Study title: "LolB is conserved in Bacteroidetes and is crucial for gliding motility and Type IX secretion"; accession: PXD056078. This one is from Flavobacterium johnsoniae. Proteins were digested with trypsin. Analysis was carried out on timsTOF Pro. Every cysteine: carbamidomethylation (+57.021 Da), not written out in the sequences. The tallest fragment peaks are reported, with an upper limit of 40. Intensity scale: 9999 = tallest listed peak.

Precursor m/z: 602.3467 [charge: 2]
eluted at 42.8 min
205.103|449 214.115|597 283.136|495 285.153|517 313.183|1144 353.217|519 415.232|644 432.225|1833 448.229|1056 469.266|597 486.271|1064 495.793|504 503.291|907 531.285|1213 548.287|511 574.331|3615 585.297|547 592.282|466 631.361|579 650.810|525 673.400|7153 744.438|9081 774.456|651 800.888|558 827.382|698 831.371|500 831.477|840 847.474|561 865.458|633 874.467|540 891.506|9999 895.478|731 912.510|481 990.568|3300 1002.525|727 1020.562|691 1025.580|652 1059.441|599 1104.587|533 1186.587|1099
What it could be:
  VNVFAVANLTR, confident
Modified residues: none | Precursor mass error: +1.4 ppm | Matched intensity: 72% | Observed mass: 1202.679 Da | Residues whose order the peaks leave open: V1-N2, N8-R11
Explained peaks: y8 = 891.506; y7 = 744.438; y6 = 673.400; y5 = 574.331; y9 = 990.568; internal NVFA = 432.225; b5 = 531.285; b3 = 313.183; y4-NH3 = 486.271; y4 = 503.291; b2 = 214.115; y8-NH3 = 874.467; internal VAN = 285.153; y9++ = 495.793